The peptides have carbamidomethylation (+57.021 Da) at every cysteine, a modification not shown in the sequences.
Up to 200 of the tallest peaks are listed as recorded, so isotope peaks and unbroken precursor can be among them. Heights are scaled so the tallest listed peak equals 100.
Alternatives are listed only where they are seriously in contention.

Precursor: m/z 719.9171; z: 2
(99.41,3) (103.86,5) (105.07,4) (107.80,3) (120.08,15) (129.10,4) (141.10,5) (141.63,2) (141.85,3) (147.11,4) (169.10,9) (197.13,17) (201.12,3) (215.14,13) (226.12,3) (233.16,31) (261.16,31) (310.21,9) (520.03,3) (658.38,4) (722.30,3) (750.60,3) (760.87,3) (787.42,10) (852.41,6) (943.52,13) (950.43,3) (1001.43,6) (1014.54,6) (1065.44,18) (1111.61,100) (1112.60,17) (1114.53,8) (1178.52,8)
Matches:
  ITIPAGVENGQVIK, secure, 99%
Formula: C64H111N17O20; Calculated mass: 1437.8191 Da; Precursor error: +0.4 ppm; Cleavages seen: 7 of 13; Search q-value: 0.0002; Neutral mass: 1437.820 Da
Fragment annotation:
147.11  y1+
658.38  y6+
787.42  y7+
943.52  y9+
1014.54  y10+
1111.61  y11+
215.14  b2+
129.10  y1-H2O+
197.13  b2-H2O+
310.21  b3-H2O+
141.10  internal-PA-CO
169.10  internal-PA
226.12  internal-PAG

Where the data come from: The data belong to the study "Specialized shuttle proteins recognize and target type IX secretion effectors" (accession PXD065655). The sample analysed here came from Flavobacterium johnsoniae. Conditions of this sample: strain: CJ1827 (streptomycin-resistant derivative of ATCC 17061); material: cell lysate; medium: Casitone Yeast Extract (CYE); extract: anti-GFP co-immunoprecipitation after DSSO cross-linking. Digestion: trypsin. Recorded on Q Exactive Plus. The peak lists were processed by MaxQuant, which moves fragments of known charge to their 1+ m/z.